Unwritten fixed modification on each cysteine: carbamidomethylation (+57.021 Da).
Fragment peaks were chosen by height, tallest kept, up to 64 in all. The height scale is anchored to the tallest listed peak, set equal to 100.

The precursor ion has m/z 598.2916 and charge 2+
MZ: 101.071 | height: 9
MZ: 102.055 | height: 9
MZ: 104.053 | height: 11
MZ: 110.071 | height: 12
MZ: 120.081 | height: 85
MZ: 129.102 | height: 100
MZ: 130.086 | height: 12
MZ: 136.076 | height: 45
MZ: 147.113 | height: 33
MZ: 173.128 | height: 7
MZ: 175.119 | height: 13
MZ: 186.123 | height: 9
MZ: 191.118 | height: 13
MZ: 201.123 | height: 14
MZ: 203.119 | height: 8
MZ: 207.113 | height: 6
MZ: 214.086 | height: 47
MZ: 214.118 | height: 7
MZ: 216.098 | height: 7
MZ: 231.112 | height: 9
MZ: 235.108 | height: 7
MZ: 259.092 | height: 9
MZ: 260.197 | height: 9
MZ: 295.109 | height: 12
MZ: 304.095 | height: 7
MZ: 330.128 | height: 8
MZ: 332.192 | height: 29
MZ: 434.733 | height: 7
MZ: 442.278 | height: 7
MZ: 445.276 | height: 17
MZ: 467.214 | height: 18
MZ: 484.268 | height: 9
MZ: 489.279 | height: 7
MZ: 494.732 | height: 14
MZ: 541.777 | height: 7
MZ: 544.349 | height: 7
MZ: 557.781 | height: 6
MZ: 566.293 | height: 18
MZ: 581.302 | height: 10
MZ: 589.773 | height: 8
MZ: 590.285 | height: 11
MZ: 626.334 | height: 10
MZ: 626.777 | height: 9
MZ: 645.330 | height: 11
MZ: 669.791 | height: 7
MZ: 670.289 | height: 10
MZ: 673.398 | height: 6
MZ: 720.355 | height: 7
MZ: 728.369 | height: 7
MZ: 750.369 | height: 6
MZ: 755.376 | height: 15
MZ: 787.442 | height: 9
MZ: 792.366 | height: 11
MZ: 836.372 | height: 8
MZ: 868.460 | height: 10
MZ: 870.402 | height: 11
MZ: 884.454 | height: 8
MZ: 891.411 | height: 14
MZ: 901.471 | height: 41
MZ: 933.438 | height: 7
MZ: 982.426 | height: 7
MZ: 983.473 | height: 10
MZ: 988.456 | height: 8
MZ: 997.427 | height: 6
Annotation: 147.11 = y1 +K, 332.19 = y3 +GQ, 445.28 = y4 +I, 544.35 = y5 +V, 673.40 = y6 +E, 787.44 = y7 +N, 901.47 = y8 +N, 295.11 = b2 +FM[+15.9949], 129.10 = y1-H2O, 130.09 = y1-NH3, 884.45 = y8-NH3, 231.11 = b2-CH4SO, 566.29 = prec-CH4SO(2+), 589.77 = prec-NH3(2+), 101.07 = Q immonium, 102.06 = E immonium, 104.05 = M immonium, 120.08 = F immonium
Possible peptides:
- FM[+15.9949]NNEVIGQK 99%
Calculated monoisotopic mass: 1194.5703 Da | Explained intensity: 46% | Measured neutral mass: 1194.569 Da

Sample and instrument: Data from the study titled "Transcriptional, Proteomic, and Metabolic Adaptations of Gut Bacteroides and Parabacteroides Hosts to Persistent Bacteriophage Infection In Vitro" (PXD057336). Peptides were generated by digestion with trypsin. Run on Orbitrap Exploris 480, fragmented with HCD.